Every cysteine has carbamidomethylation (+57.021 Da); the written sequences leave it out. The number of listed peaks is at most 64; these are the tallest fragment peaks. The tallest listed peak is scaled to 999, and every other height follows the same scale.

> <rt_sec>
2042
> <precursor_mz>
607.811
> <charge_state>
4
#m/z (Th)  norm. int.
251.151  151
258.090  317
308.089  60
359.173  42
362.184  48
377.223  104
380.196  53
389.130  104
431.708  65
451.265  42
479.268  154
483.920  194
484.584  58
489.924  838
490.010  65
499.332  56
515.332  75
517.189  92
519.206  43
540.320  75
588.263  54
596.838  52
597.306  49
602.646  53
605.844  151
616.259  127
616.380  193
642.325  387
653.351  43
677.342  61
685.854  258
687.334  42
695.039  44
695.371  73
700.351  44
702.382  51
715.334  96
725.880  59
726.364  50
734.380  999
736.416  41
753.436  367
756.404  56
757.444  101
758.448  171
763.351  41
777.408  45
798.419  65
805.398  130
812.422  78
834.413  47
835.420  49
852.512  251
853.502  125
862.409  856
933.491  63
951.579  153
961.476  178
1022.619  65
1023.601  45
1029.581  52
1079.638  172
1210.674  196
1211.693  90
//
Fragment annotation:
734.380 → y13++
862.409 → b7
489.924 → y13+++
642.325 → b5
753.436 → y6
258.090 → PC internal
685.854 → y12++
852.512 → y7
1210.674 → y11
616.380 → y5
961.476 → b8
1079.638 → y10
479.268 → b4
951.579 → y8
605.844 → y11++
251.151 → b2
805.398 → b6
616.259 → PCMGAV internal
377.223 → y6++
389.130 → PCM internal
517.189 → PCMGA internal
812.422 → y15++
515.332 → y4
540.320 → y10++
1022.619 → y9
431.708 → b7++
677.342 → y12-NH3++
725.880 → y13-NH3++
380.196 → b3
596.838 → y11-H2O++
835.420 → a7 isotope
362.184 → b3-H2O
834.413 → a7
359.173 → MGAV internal
451.265 → a4
736.416 → y6-NH3
Shortlist:
- HLEVYYGVPCMGAVVHTLNLR (prob. 99%)
Modifications: only the fixed ones | Intensity explained: 78% | Bond coverage: 16 of 20 | Source protein: Long-chain fatty acid--CoA ligase (HNV28_04270, A0A7Y4MPP2) | Protein positions: 78-98 | Measured neutral mass: 2427.215 Da | Order not fixed by the main ion series: H1-L2, L18-R21

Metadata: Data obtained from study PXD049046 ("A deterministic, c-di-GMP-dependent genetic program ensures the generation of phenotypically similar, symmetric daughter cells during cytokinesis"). Organism: Myxococcus xanthus. Conditions of this sample: material: cells; treatment: biotin 100 µM and cephalexin 35 µg/ml; time: 4 h; medium: 1% CTT liquid medium; extract: streptavidin enrichment of biotinylated proteins, on-bead tryptic digest. Digestion was done with trypsin. Measured on Orbitrap Exploris 480 (HCD).